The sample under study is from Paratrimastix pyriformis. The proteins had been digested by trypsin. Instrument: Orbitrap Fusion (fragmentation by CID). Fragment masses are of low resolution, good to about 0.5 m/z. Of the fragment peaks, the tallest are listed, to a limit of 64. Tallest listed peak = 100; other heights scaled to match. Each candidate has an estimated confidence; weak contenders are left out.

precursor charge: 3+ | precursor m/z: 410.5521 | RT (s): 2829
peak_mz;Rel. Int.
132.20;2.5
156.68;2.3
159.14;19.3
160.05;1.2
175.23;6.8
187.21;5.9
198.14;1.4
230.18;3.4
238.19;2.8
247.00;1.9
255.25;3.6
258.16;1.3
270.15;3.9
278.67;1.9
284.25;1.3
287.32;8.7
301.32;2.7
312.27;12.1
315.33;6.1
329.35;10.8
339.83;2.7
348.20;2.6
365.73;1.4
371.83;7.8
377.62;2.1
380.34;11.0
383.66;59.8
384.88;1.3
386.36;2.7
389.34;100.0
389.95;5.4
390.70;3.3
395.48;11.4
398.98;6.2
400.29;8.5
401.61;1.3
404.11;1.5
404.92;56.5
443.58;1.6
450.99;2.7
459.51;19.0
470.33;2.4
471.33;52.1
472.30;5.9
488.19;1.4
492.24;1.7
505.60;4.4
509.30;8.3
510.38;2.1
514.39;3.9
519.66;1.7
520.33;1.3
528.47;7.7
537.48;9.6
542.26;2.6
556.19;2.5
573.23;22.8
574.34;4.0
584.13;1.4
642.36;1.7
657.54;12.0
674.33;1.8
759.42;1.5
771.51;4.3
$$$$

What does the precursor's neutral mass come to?
Evaluating 3 × (m/z − 1.00728) gives 1228.634 Da.

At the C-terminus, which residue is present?
Arginine, i.e. R.

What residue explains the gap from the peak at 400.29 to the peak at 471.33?
For a gap of 71.04, the match is alanine (A), with residue mass 71.04.

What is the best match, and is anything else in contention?
1) (tmt)-VAAWNM(ox)HR	99%

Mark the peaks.
404.92 prec-H2O+++, 471.33 b_3, 573.23 y_4, 159.14 imm W, 312.27 y_2, 657.54 b_4, 380.34 y_5++, 329.35 b_1 or b_4++, 287.32 y_4++, 400.29 b_2, 528.47 b_7++, 175.23 y_1, 472.30 b_3 13C, 771.51 b_5, 574.34 y_4 13C, 386.36 b_5++

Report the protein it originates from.
dihydropyrimidine dehydrogenase (NADP(+)) (PAPYR_2780, A0ABQ8UP25), residues 489 to 496.

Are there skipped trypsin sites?
No missed sites.

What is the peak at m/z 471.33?
The m/z 471.33 peak is b_3, meaning the first 3 residues (VAA), charge 1+.

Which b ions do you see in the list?
b2, b3, b4, b5 and b7.